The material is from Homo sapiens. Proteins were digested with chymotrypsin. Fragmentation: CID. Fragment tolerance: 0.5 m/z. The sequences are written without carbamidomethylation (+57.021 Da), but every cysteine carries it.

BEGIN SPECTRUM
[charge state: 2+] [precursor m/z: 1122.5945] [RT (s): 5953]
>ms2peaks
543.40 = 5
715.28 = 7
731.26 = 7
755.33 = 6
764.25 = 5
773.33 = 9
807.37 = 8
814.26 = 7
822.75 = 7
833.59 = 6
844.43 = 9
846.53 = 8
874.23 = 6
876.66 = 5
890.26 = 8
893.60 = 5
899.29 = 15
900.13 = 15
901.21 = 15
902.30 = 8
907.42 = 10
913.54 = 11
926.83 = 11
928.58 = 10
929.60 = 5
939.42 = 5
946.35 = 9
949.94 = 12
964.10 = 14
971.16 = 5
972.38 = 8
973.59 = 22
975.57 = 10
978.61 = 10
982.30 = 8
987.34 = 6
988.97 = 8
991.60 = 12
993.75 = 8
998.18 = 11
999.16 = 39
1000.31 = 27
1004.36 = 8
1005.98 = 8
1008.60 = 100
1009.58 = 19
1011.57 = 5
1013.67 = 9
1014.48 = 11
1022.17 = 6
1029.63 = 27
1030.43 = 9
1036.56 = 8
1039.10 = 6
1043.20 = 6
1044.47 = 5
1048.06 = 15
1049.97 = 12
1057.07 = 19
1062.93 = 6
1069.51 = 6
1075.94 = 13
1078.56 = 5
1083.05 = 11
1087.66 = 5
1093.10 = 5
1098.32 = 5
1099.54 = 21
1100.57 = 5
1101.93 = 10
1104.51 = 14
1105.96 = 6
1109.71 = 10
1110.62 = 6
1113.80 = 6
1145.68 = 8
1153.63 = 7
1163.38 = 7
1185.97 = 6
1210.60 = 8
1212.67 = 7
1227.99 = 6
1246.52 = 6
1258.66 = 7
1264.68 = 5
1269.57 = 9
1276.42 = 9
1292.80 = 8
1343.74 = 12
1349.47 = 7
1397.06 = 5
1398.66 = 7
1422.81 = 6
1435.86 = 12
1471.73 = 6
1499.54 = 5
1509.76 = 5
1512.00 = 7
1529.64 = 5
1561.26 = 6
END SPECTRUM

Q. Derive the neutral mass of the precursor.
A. 2243.174 Da, calculated as (m/z − 1.00728) × 2.

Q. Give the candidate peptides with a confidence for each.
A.
1. ADTCPEVKVVGLEGSDKLTIL	0.99

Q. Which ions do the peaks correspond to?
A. y19++ (1029.63); b10 (1099.54); b20++ (1057.07); b8 (901.21); y17++ (899.29); y13 (1343.74); y9 (975.57); b7 (773.33); b12 (1269.57); b8 M+1 (902.30); a9 (972.38); b9-H2O (982.30); y8 (846.53); y11 (1145.68); b13 (1398.66); y14 (1471.73); b7-H2O (755.33); b10 M+1 (1100.57)

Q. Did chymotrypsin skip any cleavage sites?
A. 2 missed, following L12 and L18.

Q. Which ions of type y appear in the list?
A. y8, y9, y11, y13, y14, y17 and y19.

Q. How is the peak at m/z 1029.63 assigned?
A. The ion y19++ accounts for m/z 1029.63: the last 19 residues (TCPEVKVVGLEGSDKLTIL), charge 2+.